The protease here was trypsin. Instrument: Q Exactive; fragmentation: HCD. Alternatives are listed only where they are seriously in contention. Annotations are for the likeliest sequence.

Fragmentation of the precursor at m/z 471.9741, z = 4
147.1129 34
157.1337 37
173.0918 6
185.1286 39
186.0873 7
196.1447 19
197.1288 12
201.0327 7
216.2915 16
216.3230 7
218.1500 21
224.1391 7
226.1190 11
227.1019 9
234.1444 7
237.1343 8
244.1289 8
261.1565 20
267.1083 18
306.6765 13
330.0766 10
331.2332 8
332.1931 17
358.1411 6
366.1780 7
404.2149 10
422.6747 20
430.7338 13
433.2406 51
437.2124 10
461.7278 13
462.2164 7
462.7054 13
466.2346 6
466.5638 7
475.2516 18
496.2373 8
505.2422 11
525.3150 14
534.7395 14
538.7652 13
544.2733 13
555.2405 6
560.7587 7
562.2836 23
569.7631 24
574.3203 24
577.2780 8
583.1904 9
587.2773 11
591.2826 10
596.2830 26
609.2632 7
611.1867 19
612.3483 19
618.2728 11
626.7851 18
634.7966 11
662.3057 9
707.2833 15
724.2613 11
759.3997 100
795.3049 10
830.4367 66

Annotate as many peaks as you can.
147.11 (y1); 261.16 (y2); 332.19 (y3); 433.24 (y4); 562.28 (y5); 267.11 (b2); 366.18 (b3); 437.21 (b4); 461.73 (b8++); 505.24 (b9++); 569.76 (b10++); 626.79 (b11++); 662.31 (b12++); 244.13 (y2-NH3); 544.27 (y5-H2O); 496.24 (b9-H2O++); 560.76 (b10-H2O++); 618.27 (b11-NH3++); 358.14 (internal PEM)

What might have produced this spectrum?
{"HEVAKPEMSENAETANK": "high"}

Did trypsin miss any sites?
No.

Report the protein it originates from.
LIM domain and actin binding 1 (LIMA1, A0A3Q1MSV9), residues 170 to 186.